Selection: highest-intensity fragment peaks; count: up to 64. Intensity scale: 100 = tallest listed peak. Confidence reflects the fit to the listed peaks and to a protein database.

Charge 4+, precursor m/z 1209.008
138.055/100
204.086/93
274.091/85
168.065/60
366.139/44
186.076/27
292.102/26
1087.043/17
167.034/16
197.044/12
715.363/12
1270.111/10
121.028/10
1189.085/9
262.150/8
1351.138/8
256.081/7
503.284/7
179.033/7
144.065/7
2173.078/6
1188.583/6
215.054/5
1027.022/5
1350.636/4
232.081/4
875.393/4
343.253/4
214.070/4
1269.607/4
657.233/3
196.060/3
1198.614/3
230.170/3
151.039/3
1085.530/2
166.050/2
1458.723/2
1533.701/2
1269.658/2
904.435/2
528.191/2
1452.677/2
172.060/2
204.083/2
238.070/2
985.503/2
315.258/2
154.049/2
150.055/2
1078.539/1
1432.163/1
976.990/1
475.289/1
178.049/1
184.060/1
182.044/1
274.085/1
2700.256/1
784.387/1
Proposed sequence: [TMT6plex]-LC[Carbamidomethyl]PDC[Carbamidomethyl]PLLAPLN[Glycan:HexNAc5Hex6NeuAc3]DSR with an M+2 precursor (0.90)
PTMs: a TMT 6/10/11-plex tag on the N-terminus, carbamidomethylation on C2, carbamidomethylation on C5 and an N-glycan of composition HexNAc5Hex6NeuAc3 on N12; Elemental formula: C190[13C]4H317N30[15N]O105S2; Share of listed intensity explained: 84%; Cleavages seen: 8 of 14; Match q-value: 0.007; Source protein: Alpha-2-HS-glycoprotein (AHSG, P12763); Taxon: Bos taurus; Stretches of unproven order: P3-D4, P6-L7, P10-D13, S14-R15
Assigned peaks: ox HexNAc fragment (138.06), ox HexNAc fragment (144.07), ox HexNAc-2H2O (168.07), ox HexNAc-H2O (186.08), ox HexNAc (204.09), whole tag (230.17), y2 (262.15), ox NeuAc-H2O (274.09), ox NeuAc (292.10), a1 (315.26), b1 (343.25), ox HexHexNAc (366.14), a2 (475.29), b2 (503.28), ox Hex2HexNAc (528.19), ox HexHexNAcNeuAc (657.23), b4 (715.36), b5 (875.39), Y0 2+ (985.50), b7 (1085.53), Y1 2+ (1087.04), Y2 2+ (1188.58), Y2 2+ M+1 (1189.09), b8 (1198.61), Y3 2+ (1269.61), b9 (1269.66), Y3 2+ M+1 (1270.11), Y4 2+ (1350.64), Y4 2+ M+1 (1351.14), Y1 (2173.08), Y4 (2700.26)

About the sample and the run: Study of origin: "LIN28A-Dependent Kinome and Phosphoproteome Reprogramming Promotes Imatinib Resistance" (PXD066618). Source organism: Homo sapiens. The sample: material: cells; medium: IMDM with GlutaMAX and 10% fetal bovine serum; extract: pSer/pThr phosphopeptides (Ti4+-IMAC). Digestion: trypsin. Fragment spectra were generated by HCD and measured on Q Exactive Plus.